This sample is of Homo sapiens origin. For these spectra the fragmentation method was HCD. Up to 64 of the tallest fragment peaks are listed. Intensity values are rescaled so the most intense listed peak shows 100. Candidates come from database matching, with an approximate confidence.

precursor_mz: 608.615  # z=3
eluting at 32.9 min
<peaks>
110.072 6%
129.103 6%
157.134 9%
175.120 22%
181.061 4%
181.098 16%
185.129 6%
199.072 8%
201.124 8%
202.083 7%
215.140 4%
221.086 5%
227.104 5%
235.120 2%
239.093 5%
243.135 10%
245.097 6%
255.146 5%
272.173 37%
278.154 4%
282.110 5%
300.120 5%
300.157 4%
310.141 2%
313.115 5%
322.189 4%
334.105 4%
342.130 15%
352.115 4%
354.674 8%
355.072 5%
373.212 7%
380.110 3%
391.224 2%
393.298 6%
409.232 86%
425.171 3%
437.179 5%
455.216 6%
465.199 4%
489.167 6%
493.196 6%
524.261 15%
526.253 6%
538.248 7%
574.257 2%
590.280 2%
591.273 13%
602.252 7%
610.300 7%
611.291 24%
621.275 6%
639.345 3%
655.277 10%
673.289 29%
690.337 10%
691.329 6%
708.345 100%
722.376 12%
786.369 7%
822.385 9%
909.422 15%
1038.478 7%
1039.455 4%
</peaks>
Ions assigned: imm. H = 110.072 | internal-LA-CO = 157.134 | y1 = 175.120 | b2-CH4SO = 181.098 | internal-LA = 185.129 | internal-SN = 202.083 | internal-LE-CO = 215.140 | internal-PE = 227.104 | internal-HP = 235.120 | internal-LE = 243.135 | b2 = 245.097 | y2-NH3 = 255.146 | y2 = 272.173 | internal-PSD-H2O = 282.110 | internal-PSD = 300.120 | internal-DLA = 300.157 | b3-CH4SO = 310.141 | internal-PED = 342.130 | y6++ = 354.674 | y3-H2O = 391.224 | y3 = 409.232 | b4-CH4SO = 425.171 | internal-PSDH = 437.179 | y8++ = 455.216 | b4 = 489.167 | y4 = 524.261 | internal-PEDLA = 526.253 | a5 = 574.257 | b5 = 602.252 | y5 = 611.291 | b6-H2O = 655.277 | b6 = 673.289 | y6-H2O = 690.337 | y6 = 708.345 | b7-CH4SO = 722.376 | b7 = 786.369 | y7 = 822.385 | y8 = 909.422
ID: M[+15.9949]PEDLALESNPSDHPR
Posterior probability: 99%
PTMs: oxidation on M1
Theoretical neutral mass: 1822.8156 Da
Bond coverage: 13 of 15
Protein match: Cyclin-Y-like protein 1 (CCNYL1, Q8N7R7)
Residues the ladder does not order: M1-P2, E3-D4